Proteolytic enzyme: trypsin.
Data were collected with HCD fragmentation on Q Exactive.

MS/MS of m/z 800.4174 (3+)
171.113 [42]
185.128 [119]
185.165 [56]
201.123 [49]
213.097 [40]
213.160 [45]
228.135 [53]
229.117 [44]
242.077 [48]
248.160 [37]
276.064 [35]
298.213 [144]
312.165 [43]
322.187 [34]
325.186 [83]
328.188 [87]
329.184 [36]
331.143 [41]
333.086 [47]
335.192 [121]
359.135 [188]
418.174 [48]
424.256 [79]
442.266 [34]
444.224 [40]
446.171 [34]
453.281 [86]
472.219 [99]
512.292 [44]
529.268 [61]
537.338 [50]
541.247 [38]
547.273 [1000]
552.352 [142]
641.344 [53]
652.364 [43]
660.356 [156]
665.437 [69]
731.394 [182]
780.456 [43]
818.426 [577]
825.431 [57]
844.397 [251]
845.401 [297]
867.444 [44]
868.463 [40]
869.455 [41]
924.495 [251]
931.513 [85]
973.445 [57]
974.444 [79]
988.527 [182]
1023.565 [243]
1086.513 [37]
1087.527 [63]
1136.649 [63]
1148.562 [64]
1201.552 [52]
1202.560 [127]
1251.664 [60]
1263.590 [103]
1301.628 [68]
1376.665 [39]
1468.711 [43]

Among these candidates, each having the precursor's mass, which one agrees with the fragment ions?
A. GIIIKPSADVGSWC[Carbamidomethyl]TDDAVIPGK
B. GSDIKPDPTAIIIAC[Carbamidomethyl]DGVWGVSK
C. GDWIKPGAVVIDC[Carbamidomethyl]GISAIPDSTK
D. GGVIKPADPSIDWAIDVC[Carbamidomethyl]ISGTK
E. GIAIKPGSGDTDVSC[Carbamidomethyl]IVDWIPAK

Best fit: C

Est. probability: 99%
Fragment ions:
- 171.113: int(AV)
- 185.128: int(AI)
- 185.165: int(VI-CO)
- 201.123: int(IS)
- 213.160: int(VI)
- 228.135: int(GAV)
- 229.117: int(ID)
- 248.160: y2
- 276.064: int(DC[Carbamidomethyl])
- 325.186: int(PGAV)
- 328.188: int(VID)
- 329.184: int(GISA)
- 331.143: a3
- 333.086: int(DC[Carbamidomethyl]G)
- 335.192: y3
- 359.135: b3
- 418.174: int(C[Carbamidomethyl]GIS)
- 424.256: int(PGAVV)
- 444.224: a4
- 446.171: int(IDC[Carbamidomethyl]G)
- 472.219: b4
- 512.292: b10 2+
- 529.268: y5-H2O
- 537.338: int(PGAVVI)
- 547.273: y5
- 660.356: y6
- 731.394: y7
- 818.426: y8
- 825.431: b8
- 924.495: b9
- 931.513: y9
- 988.527: y10
- 1023.565: b10
- 1136.649: b11
- 1148.562: y11
- 1251.664: b12
- 1263.590: y12
- 1376.665: y13
- 1468.711: b14